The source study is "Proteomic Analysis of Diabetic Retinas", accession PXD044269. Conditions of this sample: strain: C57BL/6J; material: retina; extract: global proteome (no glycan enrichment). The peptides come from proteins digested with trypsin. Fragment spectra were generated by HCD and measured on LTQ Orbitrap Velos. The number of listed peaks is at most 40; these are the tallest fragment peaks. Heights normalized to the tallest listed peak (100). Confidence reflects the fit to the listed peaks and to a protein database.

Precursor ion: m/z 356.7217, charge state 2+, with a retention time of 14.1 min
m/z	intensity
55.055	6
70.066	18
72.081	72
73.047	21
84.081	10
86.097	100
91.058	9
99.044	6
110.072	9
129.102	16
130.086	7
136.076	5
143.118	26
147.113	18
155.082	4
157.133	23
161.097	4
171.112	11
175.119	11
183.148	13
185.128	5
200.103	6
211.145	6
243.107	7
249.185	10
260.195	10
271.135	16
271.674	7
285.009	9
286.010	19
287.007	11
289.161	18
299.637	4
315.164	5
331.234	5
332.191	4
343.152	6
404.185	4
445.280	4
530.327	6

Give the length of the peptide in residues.
Length: 7 residues.

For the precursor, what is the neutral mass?
Applying (m/z − 1.00728) × 2 yields 711.429 Da.

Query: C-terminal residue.
It is lysine (K).

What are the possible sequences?
LGPLQGK
Estimated probability: 98%

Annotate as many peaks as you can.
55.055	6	?
70.066	18	P immonium
72.081	72	?
73.047	21	?
84.081	10	K-NH3 immonium
86.097	100	L/I immonium
91.058	9	?
99.044	6	?
110.072	9	?
129.102	16	y1-H2O
130.086	7	y1-NH3
136.076	5	?
143.118	26	a2
147.113	18	y1
155.082	4	?
157.133	23	?
161.097	4	?
171.112	11	b2
175.119	11	?
183.148	13	?
185.128	5	?
200.103	6	?
211.145	6	?
243.107	7	?
249.185	10	?
260.195	10	?
271.135	16	?
271.674	7	?
285.009	9	?
286.010	19	?
287.007	11	?
289.161	18	?
299.637	4	?
315.164	5	y3-NH3
331.234	5	?
332.191	4	y3
343.152	6	?
404.185	4	?
445.280	4	y4
530.327	6	?

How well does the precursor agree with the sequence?
Theoretical m/z 356.7212; mass error +1.3 ppm.